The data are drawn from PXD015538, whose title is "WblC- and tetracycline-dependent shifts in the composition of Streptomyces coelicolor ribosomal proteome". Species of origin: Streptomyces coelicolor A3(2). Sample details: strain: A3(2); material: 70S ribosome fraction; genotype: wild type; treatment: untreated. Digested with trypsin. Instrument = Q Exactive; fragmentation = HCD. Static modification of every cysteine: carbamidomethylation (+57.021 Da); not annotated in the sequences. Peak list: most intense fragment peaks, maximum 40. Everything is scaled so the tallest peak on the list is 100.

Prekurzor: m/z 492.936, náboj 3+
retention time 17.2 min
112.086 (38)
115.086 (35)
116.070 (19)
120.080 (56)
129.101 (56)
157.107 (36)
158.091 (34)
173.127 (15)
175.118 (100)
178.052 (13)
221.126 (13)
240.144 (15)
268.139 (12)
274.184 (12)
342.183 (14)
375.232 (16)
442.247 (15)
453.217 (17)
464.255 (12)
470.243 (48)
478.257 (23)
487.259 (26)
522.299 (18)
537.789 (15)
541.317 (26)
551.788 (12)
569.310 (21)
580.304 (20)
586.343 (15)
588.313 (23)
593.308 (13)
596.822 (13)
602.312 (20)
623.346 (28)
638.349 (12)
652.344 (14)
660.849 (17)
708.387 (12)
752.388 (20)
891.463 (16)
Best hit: RQGAGVRETFTVR (firm)
Formula: C62H105N23O19 | Calculated mass: 1475.7957 Da | Bonds covered: 11 of 12 | Protein: Large ribosomal subunit protein bL19 (rplS, P0A477) | Position in protein: 50-62 | Order not shown by the fragments: A4-G5
Interpreted peaks:
ion	m/z
y1	175.118
F immonium	120.080
b5	470.243
R-NH3 immonium	112.086
y1-H2O	157.107
y1-NH3	158.091
y5	623.346
a6	541.317
precursor-NH3+++	487.259
b9++	478.257
y11-NH3++	588.313
b6	569.310
y6	752.388
b11++	602.312
y4	522.299
b5-NH3	453.217
y12++	660.849
y3	375.232
y7-NH3	891.463
a5	442.247
b3	342.183
b11-H2O++	593.308
y11++	596.822
b7-NH3	708.387
y2	274.184
b10++	551.788
b2-NH3	268.139